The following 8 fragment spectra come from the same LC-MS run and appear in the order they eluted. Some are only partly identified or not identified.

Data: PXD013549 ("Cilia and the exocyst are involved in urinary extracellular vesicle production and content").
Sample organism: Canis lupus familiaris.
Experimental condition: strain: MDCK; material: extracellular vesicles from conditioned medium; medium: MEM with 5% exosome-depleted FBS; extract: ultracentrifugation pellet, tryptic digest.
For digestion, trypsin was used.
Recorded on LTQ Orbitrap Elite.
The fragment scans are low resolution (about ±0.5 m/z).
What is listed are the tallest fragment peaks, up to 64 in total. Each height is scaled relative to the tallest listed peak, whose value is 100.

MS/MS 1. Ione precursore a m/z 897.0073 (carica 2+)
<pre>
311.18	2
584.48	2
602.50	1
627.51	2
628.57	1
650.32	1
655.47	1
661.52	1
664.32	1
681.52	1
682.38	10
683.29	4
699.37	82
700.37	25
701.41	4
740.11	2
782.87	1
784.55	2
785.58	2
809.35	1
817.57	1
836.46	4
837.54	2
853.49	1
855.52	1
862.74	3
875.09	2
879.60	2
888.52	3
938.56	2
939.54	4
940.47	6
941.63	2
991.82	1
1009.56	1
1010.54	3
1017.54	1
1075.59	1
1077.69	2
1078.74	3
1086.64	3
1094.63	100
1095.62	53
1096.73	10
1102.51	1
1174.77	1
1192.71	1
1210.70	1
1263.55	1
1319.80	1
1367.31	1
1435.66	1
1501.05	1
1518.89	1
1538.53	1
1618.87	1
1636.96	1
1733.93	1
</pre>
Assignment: RVAVSADPNVPNVVVTR (prob. 90%)
PTMs: none
Calculated mass: 1791.9955 Da
Neutral mass: 1792.000 Da
Peak labels:
<pre>
311.18	2 (none)
584.48	2 (b_6)
602.50	1 (none)
627.51	2 (none)
628.57	1 (none)
650.32	1 (none)
655.47	1 (none)
661.52	1 (none)
664.32	1 (none)
681.52	1 (none)
682.38	10 (b_7-NH3)
683.29	4 (b_7-NH3 M+1)
699.37	82 (b_7)
700.37	25 (b_7 M+1)
701.41	4 (none)
740.11	2 (none)
782.87	1 (none)
784.55	2 (none)
785.58	2 (none)
809.35	1 (none)
817.57	1 (none)
836.46	4 (none)
837.54	2 (none)
853.49	1 (none)
855.52	1 (none)
862.74	3 (none)
875.09	2 (none)
879.60	2 (none)
888.52	3 (none)
938.56	2 (none)
939.54	4 (none)
940.47	6 (none)
941.63	2 (none)
991.82	1 (none)
1009.56	1 (none)
1010.54	3 (none)
1017.54	1 (none)
1075.59	1 (none)
1077.69	2 (none)
1078.74	3 (a_11)
1086.64	3 (none)
1094.63	100 (y_10)
1095.62	53 (y_10 M+1)
1096.73	10 (none)
1102.51	1 (none)
1174.77	1 (none)
1192.71	1 (none)
1210.70	1 (none)
1263.55	1 (none)
1319.80	1 (none)
1367.31	1 (none)
1435.66	1 (none)
1501.05	1 (none)
1518.89	1 (none)
1538.53	1 (none)
1618.87	1 (none)
1636.96	1 (none)
1733.93	1 (none)
</pre>

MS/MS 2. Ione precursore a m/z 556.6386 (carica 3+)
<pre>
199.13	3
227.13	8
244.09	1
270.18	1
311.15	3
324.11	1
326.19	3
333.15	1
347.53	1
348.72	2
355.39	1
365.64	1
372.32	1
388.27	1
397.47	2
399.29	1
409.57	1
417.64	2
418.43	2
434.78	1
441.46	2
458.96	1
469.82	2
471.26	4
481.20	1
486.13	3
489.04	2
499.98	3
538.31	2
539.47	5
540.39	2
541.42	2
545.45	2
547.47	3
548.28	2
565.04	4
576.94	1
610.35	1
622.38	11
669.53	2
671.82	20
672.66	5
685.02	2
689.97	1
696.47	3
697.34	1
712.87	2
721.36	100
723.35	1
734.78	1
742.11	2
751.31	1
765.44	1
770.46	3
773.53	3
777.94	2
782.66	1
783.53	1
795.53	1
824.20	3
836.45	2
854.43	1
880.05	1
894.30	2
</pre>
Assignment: LLVVDPDADE[Carbamidomethyl]RLQK (prob. 60%); else LLVVDPDAD[Carbamidomethyl]ERLQK (prob. 10%); else anything else (prob. 30%)
The doubt is over which residue is modified.
Neutral mass: 1666.894 Da
Peak labels (top candidate):
<pre>
199.13	3 (a_2)
227.13	8 (b_2)
244.09	1 (none)
270.18	1 (none)
311.15	3 (none)
324.11	1 (none)
326.19	3 (b_3)
333.15	1 (none)
347.53	1 (none)
348.72	2 (none)
355.39	1 (none)
365.64	1 (none)
372.32	1 (none)
388.27	1 (none)
397.47	2 (none)
399.29	1 (none)
409.57	1 (none)
417.64	2 (none)
418.43	2 (none)
434.78	1 (none)
441.46	2 (none)
458.96	1 (none)
469.82	2 (none)
471.26	4 (none)
481.20	1 (none)
486.13	3 (none)
489.04	2 (none)
499.98	3 (none)
538.31	2 (none)
539.47	5 (none)
540.39	2 (none)
541.42	2 (none)
545.45	2 (none)
547.47	3 (none)
548.28	2 (none)
565.04	4 (y_9 2+)
576.94	1 (none)
610.35	1 (none)
622.38	11 (y_10 2+)
669.53	2 (none)
671.82	20 (y_11 2+)
672.66	5 (none)
685.02	2 (none)
689.97	1 (none)
696.47	3 (none)
697.34	1 (none)
712.87	2 (none)
721.36	100 (y_12 2+)
723.35	1 (none)
734.78	1 (none)
742.11	2 (none)
751.31	1 (none)
765.44	1 (none)
770.46	3 (none)
773.53	3 (none)
777.94	2 (y_13 2+)
782.66	1 (none)
783.53	1 (none)
795.53	1 (none)
824.20	3 (none)
836.45	2 (none)
854.43	1 (none)
880.05	1 (none)
894.30	2 (none)
</pre>

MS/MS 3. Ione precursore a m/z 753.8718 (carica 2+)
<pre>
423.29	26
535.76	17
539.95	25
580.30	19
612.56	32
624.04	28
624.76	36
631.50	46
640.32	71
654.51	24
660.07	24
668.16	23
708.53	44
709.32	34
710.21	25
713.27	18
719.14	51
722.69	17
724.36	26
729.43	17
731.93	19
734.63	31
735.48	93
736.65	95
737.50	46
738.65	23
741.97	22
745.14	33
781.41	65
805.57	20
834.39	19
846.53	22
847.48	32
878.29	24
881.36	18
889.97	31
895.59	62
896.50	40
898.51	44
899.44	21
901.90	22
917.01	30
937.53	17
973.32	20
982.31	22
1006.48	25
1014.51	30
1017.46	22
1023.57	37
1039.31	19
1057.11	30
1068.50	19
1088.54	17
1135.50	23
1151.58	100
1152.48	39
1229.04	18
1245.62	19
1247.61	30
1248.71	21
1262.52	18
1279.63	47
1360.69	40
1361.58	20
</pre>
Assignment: [Carbamidomethyl]-GLQQQNGDWYLK (prob. 55%); else anything else (prob. 45%)
Neutral mass: 1505.729 Da
Peak labels:
<pre>
423.29	26 (y_3)
535.76	17 (none)
539.95	25 (none)
580.30	19 (none)
612.56	32 (none)
624.04	28 (none)
624.76	36 (none)
631.50	46 (none)
640.32	71 (y_10 2+)
654.51	24 (none)
660.07	24 (none)
668.16	23 (none)
708.53	44 (none)
709.32	34 (none)
710.21	25 (none)
713.27	18 (none)
719.14	51 (none)
722.69	17 (none)
724.36	26 (y_5)
729.43	17 (none)
731.93	19 (none)
734.63	31 (none)
735.48	93 (none)
736.65	95 (none)
737.50	46 (none)
738.65	23 (none)
741.97	22 (none)
745.14	33 (prec-H2O 2+)
781.41	65 (y_6)
805.57	20 (none)
834.39	19 (none)
846.53	22 (none)
847.48	32 (none)
878.29	24 (none)
881.36	18 (b_8-NH3)
889.97	31 (none)
895.59	62 (y_7)
896.50	40 (y_7 M+1)
898.51	44 (b_8)
899.44	21 (b_8 M+1)
901.90	22 (none)
917.01	30 (none)
937.53	17 (none)
973.32	20 (none)
982.31	22 (none)
1006.48	25 (y_8-NH3)
1014.51	30 (none)
1017.46	22 (none)
1023.57	37 (y_8)
1039.31	19 (none)
1057.11	30 (none)
1068.50	19 (none)
1088.54	17 (none)
1135.50	23 (none)
1151.58	100 (y_9)
1152.48	39 (y_9 M+1)
1229.04	18 (none)
1245.62	19 (none)
1247.61	30 (b_10)
1248.71	21 (b_10 M+1)
1262.52	18 (none)
1279.63	47 (y_10)
1360.69	40 (b_11)
1361.58	20 (b_11 M+1)
</pre>

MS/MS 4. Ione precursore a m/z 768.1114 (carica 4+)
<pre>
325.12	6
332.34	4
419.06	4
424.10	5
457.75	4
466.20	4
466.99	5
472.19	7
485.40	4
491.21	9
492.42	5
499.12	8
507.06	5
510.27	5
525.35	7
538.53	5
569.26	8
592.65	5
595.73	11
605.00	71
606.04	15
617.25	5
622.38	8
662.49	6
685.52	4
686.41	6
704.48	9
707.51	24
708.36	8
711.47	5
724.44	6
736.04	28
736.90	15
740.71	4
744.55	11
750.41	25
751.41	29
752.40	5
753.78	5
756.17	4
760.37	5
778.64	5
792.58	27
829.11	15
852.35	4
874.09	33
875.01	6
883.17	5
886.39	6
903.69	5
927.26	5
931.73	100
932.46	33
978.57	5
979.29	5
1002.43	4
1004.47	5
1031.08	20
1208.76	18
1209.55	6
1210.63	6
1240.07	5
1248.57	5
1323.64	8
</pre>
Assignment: [Carbamidomethyl]-RARPEGAFQNNDGLYDPDC[Carbamidomethyl]DEKGLFK (prob. 35%); else anything else (prob. 65%)
Neutral mass: 3068.416 Da
Peak labels:
<pre>
325.12	6 (none)
332.34	4 (none)
419.06	4 (none)
424.10	5 (none)
457.75	4 (none)
466.20	4 (none)
466.99	5 (none)
472.19	7 (none)
485.40	4 (none)
491.21	9 (b_13 3+)
492.42	5 (none)
499.12	8 (y_8 2+)
507.06	5 (none)
510.27	5 (none)
525.35	7 (none)
538.53	5 (none)
569.26	8 (none)
592.65	5 (none)
595.73	11 (none)
605.00	71 (y_10 2+)
606.04	15 (none)
617.25	5 (none)
622.38	8 (none)
662.49	6 (none)
685.52	4 (none)
686.41	6 (none)
704.48	9 (none)
707.51	24 (b_12 2+)
708.36	8 (none)
711.47	5 (none)
724.44	6 (b_6)
736.04	28 (b_13 2+)
736.90	15 (none)
740.71	4 (none)
744.55	11 (none)
750.41	25 (none)
751.41	29 (none)
752.40	5 (none)
753.78	5 (none)
756.17	4 (none)
760.37	5 (none)
778.64	5 (none)
792.58	27 (b_14 2+)
829.11	15 (y_14 2+)
852.35	4 (none)
874.09	33 (b_15 2+)
875.01	6 (none)
883.17	5 (none)
886.39	6 (y_15 2+)
903.69	5 (none)
927.26	5 (none)
931.73	100 (b_16 2+)
932.46	33 (none)
978.57	5 (none)
979.29	5 (none)
1002.43	4 (none)
1004.47	5 (none)
1031.08	20 (none)
1208.76	18 (y_10)
1209.55	6 (none)
1210.63	6 (none)
1240.07	5 (none)
1248.57	5 (none)
1323.64	8 (y_11)
</pre>

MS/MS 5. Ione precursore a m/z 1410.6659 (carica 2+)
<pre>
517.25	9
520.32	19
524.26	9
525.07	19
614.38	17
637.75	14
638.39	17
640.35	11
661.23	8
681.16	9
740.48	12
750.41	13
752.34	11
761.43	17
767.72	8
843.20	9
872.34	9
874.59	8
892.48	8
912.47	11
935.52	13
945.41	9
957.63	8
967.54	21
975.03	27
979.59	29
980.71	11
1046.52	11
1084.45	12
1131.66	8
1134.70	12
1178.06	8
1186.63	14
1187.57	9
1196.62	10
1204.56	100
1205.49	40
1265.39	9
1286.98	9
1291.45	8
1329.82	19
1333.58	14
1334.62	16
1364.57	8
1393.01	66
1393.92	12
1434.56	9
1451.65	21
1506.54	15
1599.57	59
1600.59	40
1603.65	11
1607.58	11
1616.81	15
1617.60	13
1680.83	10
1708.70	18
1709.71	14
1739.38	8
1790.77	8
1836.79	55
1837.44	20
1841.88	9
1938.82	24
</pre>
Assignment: QAQVDLIDTQTC[Carbamidomethyl]NEPQSYN[Deamidated]GAITPR (prob. 85%); else anything else (prob. 15%)
PTMs: carbamidomethylation on C12 and deamidation on N19
Calculated mass: 2819.3032 Da
Neutral mass: 2819.317 Da
Peak labels:
<pre>
517.25	9 (none)
520.32	19 (none)
524.26	9 (b_5-H2O)
525.07	19 (none)
614.38	17 (y_6)
637.75	14 (none)
638.39	17 (b_6-NH3)
640.35	11 (none)
661.23	8 (none)
681.16	9 (none)
740.48	12 (a_7)
750.41	13 (b_7-H2O)
752.34	11 (none)
761.43	17 (none)
767.72	8 (none)
843.20	9 (none)
872.34	9 (none)
874.59	8 (none)
892.48	8 (y_8)
912.47	11 (none)
935.52	13 (none)
945.41	9 (none)
957.63	8 (none)
967.54	21 (b_9-NH3)
975.03	27 (none)
979.59	29 (y_9)
980.71	11 (y_9 M+1)
1046.52	11 (none)
1084.45	12 (none)
1131.66	8 (none)
1134.70	12 (none)
1178.06	8 (none)
1186.63	14 (y_11-H2O)
1187.57	9 (none)
1196.62	10 (b_11-NH3)
1204.56	100 (y_11)
1205.49	40 (y_11 M+1)
1265.39	9 (none)
1286.98	9 (none)
1291.45	8 (none)
1329.82	19 (none)
1333.58	14 (y_12)
1334.62	16 (none)
1364.57	8 (none)
1393.01	66 (none)
1393.92	12 (none)
1434.56	9 (none)
1451.65	21 (none)
1506.54	15 (none)
1599.57	59 (none)
1600.59	40 (none)
1603.65	11 (none)
1607.58	11 (y_14)
1616.81	15 (b_14)
1617.60	13 (none)
1680.83	10 (none)
1708.70	18 (y_15)
1709.71	14 (y_15 M+1)
1739.38	8 (none)
1790.77	8 (none)
1836.79	55 (y_16)
1837.44	20 (none)
1841.88	9 (b_16)
1938.82	24 (none)
</pre>

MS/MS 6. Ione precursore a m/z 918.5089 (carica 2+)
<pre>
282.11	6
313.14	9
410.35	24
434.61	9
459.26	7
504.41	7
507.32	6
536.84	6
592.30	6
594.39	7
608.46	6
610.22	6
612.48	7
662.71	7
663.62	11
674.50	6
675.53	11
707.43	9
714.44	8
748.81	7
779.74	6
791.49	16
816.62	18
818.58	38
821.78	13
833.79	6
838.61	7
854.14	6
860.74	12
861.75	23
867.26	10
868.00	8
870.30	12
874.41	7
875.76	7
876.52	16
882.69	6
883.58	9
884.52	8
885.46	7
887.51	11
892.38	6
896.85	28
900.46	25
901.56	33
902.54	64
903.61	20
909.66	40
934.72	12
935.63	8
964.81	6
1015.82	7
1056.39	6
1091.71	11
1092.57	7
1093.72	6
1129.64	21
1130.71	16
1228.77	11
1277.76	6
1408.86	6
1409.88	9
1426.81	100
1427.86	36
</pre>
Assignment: PPSKPTVNIPSSATIGNR (prob. 99%)
PTMs: none
Calculated mass: 1834.9901 Da
Source protein: Junctional adhesion molecule A (F11R, A0A8I3Q8L7)
Neutral mass: 1835.003 Da
Peak labels:
<pre>
282.11	6 (b_3)
313.14	9 (none)
410.35	24 (b_4)
434.61	9 (none)
459.26	7 (y_4)
504.41	7 (none)
507.32	6 (b_5)
536.84	6 (none)
592.30	6 (none)
594.39	7 (none)
608.46	6 (b_6)
610.22	6 (none)
612.48	7 (none)
662.71	7 (none)
663.62	11 (none)
674.50	6 (none)
675.53	11 (none)
707.43	9 (b_7)
714.44	8 (none)
748.81	7 (none)
779.74	6 (none)
791.49	16 (none)
816.62	18 (none)
818.58	38 (none)
821.78	13 (y_16 2+)
833.79	6 (none)
838.61	7 (none)
854.14	6 (none)
860.74	12 (none)
861.75	23 (none)
867.26	10 (none)
868.00	8 (none)
870.30	12 (y_17 2+)
874.41	7 (none)
875.76	7 (none)
876.52	16 (none)
882.69	6 (none)
883.58	9 (none)
884.52	8 (none)
885.46	7 (none)
887.51	11 (none)
892.38	6 (none)
896.85	28 (none)
900.46	25 (none)
901.56	33 (none)
902.54	64 (y_9)
903.61	20 (y_9 M+1)
909.66	40 (prec-H2O 2+)
934.72	12 (b_9)
935.63	8 (b_9 M+1)
964.81	6 (none)
1015.82	7 (none)
1056.39	6 (none)
1091.71	11 (none)
1092.57	7 (none)
1093.72	6 (none)
1129.64	21 (y_11)
1130.71	16 (y_11 M+1)
1228.77	11 (y_12)
1277.76	6 (none)
1408.86	6 (y_14-H2O)
1409.88	9 (y_14-NH3)
1426.81	100 (y_14)
1427.86	36 (y_14 M+1)
</pre>

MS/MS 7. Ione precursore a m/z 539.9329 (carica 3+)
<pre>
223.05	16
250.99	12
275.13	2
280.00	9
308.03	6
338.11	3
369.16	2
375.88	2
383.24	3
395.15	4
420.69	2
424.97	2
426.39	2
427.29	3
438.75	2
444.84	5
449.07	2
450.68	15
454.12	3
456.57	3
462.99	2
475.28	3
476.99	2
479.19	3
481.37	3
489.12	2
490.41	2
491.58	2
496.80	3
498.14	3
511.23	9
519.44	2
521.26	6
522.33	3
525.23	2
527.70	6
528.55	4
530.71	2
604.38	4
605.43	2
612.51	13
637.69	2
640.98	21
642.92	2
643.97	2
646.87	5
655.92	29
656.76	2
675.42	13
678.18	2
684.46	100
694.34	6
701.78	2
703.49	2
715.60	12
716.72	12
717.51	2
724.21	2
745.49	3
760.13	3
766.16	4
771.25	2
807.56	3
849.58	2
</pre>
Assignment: SYSPYDM[Carbamidomethyl]LESIKK (prob. 30%); else SYSPYD[Carbamidomethyl]MLESIKK (prob. 25%); else [Carbamidomethyl]-SYSPYDMLESIKK (prob. 15%); else anything else (prob. 30%)
The doubt is over which residue is modified.
Neutral mass: 1616.777 Da
Peak labels (top candidate):
<pre>
223.05	16 (a_2)
250.99	12 (b_2)
275.13	2 (y_2)
280.00	9 (none)
308.03	6 (none)
338.11	3 (b_3)
369.16	2 (none)
375.88	2 (none)
383.24	3 (none)
395.15	4 (none)
420.69	2 (none)
424.97	2 (none)
426.39	2 (none)
427.29	3 (none)
438.75	2 (none)
444.84	5 (none)
449.07	2 (none)
450.68	15 (none)
454.12	3 (none)
456.57	3 (none)
462.99	2 (none)
475.28	3 (y_4)
476.99	2 (none)
479.19	3 (none)
481.37	3 (none)
489.12	2 (none)
490.41	2 (none)
491.58	2 (none)
496.80	3 (none)
498.14	3 (none)
511.23	9 (y_8 2+ or y_12 3+)
519.44	2 (none)
521.26	6 (none)
522.33	3 (none)
525.23	2 (none)
527.70	6 (none)
528.55	4 (none)
530.71	2 (none)
604.38	4 (y_5)
605.43	2 (none)
612.51	13 (none)
637.69	2 (none)
640.98	21 (y_10 2+)
642.92	2 (none)
643.97	2 (none)
646.87	5 (none)
655.92	29 (none)
656.76	2 (none)
675.42	13 (y_11-H2O 2+)
678.18	2 (none)
684.46	100 (y_11 2+)
694.34	6 (none)
701.78	2 (none)
703.49	2 (none)
715.60	12 (none)
716.72	12 (none)
717.51	2 (none)
724.21	2 (none)
745.49	3 (none)
760.13	3 (none)
766.16	4 (none)
771.25	2 (none)
807.56	3 (none)
849.58	2 (none)
</pre>

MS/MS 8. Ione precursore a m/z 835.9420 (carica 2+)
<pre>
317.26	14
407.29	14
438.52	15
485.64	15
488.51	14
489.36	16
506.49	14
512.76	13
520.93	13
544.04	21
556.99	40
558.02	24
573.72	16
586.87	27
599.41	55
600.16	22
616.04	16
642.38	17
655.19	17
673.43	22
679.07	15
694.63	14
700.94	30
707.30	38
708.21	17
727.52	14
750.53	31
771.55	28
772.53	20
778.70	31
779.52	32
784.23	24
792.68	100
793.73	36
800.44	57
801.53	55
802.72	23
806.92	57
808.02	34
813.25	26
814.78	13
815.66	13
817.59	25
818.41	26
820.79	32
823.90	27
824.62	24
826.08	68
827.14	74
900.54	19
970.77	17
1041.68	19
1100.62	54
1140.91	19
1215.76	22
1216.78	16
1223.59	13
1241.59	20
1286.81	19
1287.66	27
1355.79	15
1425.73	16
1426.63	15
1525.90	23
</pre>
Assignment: EAAIADAEQRGELAVK (prob. 99%)
PTMs: none
Calculated mass: 1669.8635 Da
Source protein: Keratin, type II cytoskeletal 8 (KRT8, A0A8C0TLW9)
Neutral mass: 1669.869 Da
Peak labels:
<pre>
317.26	14 (y_3)
407.29	14 (none)
438.52	15 (none)
485.64	15 (none)
488.51	14 (none)
489.36	16 (none)
506.49	14 (none)
512.76	13 (none)
520.93	13 (none)
544.04	21 (none)
556.99	40 (b_11 2+)
558.02	24 (none)
573.72	16 (none)
586.87	27 (none)
599.41	55 (y_11-H2O 2+ or y_6-NH3)
600.16	22 (none)
616.04	16 (none)
642.38	17 (b_7)
655.19	17 (none)
673.43	22 (none)
679.07	15 (none)
694.63	14 (none)
700.94	30 (none)
707.30	38 (none)
708.21	17 (none)
727.52	14 (none)
750.53	31 (none)
771.55	28 (y_15 2+ or b_8)
772.53	20 (none)
778.70	31 (none)
779.52	32 (none)
784.23	24 (none)
792.68	100 (none)
793.73	36 (none)
800.44	57 (none)
801.53	55 (none)
802.72	23 (none)
806.92	57 (none)
808.02	34 (none)
813.25	26 (none)
814.78	13 (none)
815.66	13 (none)
817.59	25 (none)
818.41	26 (none)
820.79	32 (none)
823.90	27 (none)
824.62	24 (none)
826.08	68 (none)
827.14	74 (prec-H2O 2+)
900.54	19 (y_8)
970.77	17 (none)
1041.68	19 (none)
1100.62	54 (y_10)
1140.91	19 (none)
1215.76	22 (y_11)
1216.78	16 (y_11 M+1)
1223.59	13 (b_12-H2O)
1241.59	20 (b_12)
1286.81	19 (y_12)
1287.66	27 (none)
1355.79	15 (none)
1425.73	16 (b_14)
1426.63	15 (b_14 M+1)
1525.90	23 (none)
</pre>